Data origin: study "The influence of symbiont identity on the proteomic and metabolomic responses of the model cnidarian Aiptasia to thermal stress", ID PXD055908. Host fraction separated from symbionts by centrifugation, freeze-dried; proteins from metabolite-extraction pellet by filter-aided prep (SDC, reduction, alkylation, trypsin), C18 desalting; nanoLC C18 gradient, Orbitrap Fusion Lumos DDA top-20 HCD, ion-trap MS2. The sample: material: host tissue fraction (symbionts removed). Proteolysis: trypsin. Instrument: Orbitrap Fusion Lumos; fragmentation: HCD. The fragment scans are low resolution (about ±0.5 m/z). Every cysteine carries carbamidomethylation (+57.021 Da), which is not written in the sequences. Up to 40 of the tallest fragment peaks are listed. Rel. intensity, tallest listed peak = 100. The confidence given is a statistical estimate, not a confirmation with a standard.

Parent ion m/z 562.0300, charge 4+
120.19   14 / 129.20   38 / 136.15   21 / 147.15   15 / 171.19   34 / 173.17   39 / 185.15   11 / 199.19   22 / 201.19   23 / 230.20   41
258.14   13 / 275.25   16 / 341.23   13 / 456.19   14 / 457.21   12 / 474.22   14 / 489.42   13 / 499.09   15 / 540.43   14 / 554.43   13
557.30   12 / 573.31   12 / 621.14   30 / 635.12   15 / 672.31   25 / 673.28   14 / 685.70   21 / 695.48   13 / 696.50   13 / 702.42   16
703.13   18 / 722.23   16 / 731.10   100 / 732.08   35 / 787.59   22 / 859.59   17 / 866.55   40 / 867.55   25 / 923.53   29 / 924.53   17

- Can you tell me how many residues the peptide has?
  The peptide has 20 residues.

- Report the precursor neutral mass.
  Using (m/z − 1.00728) × 4, the mass is 2244.091 Da.

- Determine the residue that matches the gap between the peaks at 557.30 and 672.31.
  The observed gap, 115.01, agrees with the residue mass of aspartate (D), 115.03.

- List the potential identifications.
  VVENDDLGYDEHSAEALIKK
Estimated confidence: confident

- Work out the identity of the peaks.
  147.15 (y1), 275.25 (y2), 859.59 (y8), 499.09 (y9++), 621.14 (y11++), 702.42 (y12++), 731.10 (y13++), 787.59 (y14++), 199.19 (b2), 557.30 (b5), 672.31 (b6), 129.20 (y1-H2O), 171.19 (a2), 554.43 (y5-H2O or y10-H2O++), 136.15 (imm. Y), 673.28 (b6 iso1)

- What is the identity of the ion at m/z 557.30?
  That's b5 at m/z 557.30, in other words the first 5 residues (VVEND), charge 1+.